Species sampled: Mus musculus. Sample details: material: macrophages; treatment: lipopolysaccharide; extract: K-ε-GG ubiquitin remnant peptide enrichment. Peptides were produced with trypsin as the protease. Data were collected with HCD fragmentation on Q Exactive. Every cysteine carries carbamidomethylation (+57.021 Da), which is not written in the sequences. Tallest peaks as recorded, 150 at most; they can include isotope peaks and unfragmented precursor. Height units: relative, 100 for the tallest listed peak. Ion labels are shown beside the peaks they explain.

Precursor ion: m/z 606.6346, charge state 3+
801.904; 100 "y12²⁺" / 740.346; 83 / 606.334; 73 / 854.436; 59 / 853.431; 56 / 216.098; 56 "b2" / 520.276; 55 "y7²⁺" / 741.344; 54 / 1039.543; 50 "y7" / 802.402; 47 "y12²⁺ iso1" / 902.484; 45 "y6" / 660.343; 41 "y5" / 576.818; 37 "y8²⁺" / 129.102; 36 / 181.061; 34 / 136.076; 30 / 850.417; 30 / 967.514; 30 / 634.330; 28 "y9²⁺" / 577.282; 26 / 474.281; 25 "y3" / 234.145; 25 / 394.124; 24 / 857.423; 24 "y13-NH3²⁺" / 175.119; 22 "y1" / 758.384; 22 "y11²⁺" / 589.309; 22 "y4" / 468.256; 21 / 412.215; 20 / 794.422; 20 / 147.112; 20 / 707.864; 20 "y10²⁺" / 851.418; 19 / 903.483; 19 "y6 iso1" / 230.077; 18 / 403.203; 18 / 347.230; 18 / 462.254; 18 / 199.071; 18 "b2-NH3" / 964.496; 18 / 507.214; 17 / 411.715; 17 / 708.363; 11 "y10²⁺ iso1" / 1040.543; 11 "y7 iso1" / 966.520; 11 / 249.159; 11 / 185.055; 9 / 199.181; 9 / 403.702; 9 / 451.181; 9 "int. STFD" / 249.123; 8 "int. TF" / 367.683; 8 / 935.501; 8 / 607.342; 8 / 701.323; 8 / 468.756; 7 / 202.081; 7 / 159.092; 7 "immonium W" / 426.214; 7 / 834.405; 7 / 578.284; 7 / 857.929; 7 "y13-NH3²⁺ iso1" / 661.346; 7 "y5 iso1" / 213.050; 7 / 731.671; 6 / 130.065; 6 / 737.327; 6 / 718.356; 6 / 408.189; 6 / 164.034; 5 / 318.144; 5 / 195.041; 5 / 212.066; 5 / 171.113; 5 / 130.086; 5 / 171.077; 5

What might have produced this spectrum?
{"SQSTFDIHK(+114.04)ADWIR": "99%"}

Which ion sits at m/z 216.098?
The ion b2 accounts for m/z 216.098: the first 2 residues (SQ), charge 1+.

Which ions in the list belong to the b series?
b2.